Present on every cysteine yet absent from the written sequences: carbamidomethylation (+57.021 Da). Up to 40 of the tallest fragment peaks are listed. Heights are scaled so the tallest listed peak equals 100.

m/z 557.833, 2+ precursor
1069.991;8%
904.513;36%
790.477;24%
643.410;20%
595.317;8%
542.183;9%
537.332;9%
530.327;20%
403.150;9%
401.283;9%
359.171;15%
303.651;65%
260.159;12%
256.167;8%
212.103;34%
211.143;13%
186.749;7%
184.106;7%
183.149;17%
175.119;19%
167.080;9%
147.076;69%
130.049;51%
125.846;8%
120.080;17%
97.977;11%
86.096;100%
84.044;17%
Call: LPNFLELIR (confident)
Formula: C53H87N13O13 | Intensity explained: 55% | Backbone bonds with an ion: 6 of 8 | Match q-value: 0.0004 | Protein match: Zinc finger CCHC domain-containing protein 12 (ZCCHC12, Q6PEW1) | Protein positions: 206-214 | Observed mass: 1113.651 Da | Order taken from the database: L1-P2
Peaks accounted for:
immonium E-H2O: 84.04
immonium L/I: 86.10
immonium F: 120.08
y1: 175.12
a2: 183.15
int PN-CO: 184.11
b2: 211.14
int PN: 212.10
int PNF: 359.17
y3: 401.28
y4: 530.33
y5: 643.41
y6: 790.48
y7: 904.51

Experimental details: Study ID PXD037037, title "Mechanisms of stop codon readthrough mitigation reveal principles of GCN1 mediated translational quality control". The study covers Caenorhabditis elegans and Homo sapiens. For digestion, trypsin was used. Instrument and fragmentation method: Q Exactive HF, HCD.